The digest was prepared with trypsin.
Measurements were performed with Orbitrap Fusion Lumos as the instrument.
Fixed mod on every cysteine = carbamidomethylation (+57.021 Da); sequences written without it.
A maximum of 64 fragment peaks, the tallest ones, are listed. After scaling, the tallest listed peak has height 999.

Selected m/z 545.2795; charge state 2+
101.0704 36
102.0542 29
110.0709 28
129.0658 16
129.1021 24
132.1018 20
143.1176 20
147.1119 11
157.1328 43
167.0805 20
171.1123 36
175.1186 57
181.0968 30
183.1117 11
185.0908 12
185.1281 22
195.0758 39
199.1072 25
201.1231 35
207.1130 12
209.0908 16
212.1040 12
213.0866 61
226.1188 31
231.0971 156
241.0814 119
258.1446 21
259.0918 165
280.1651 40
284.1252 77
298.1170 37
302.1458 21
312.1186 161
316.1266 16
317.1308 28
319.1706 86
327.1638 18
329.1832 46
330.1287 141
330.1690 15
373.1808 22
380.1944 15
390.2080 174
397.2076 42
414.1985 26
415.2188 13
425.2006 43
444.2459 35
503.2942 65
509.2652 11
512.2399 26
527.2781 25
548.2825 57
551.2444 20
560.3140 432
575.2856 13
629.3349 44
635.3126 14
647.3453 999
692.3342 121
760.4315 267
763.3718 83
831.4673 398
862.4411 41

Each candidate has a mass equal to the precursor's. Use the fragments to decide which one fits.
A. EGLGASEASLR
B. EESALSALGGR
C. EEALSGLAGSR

The answer is EEALSGLAGSR, option C.

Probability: 0.99
Labelled peaks: int AG-CO = 101.07, a1 = 102.05, int AG = 129.07, int GL-CO = 143.12, int AL-CO = 157.13, int GL = 171.11, y1 = 175.12, int LS-H2O = 183.11, int AL = 185.13, int LS = 201.12, a2 = 231.10, b2-H2O = 241.08, int LSG = 258.14, b2 = 259.09, y3-NH3 = 302.15, b3-H2O = 312.12, y3 = 319.17, int ALSG = 329.18, b3 = 330.13, y4-NH3 = 373.18, y4 = 390.21, b4-H2O = 425.20, y5 = 503.29, y6 = 560.31, y7-H2O = 629.33, y7 = 647.35, y8 = 760.43, y9 = 831.47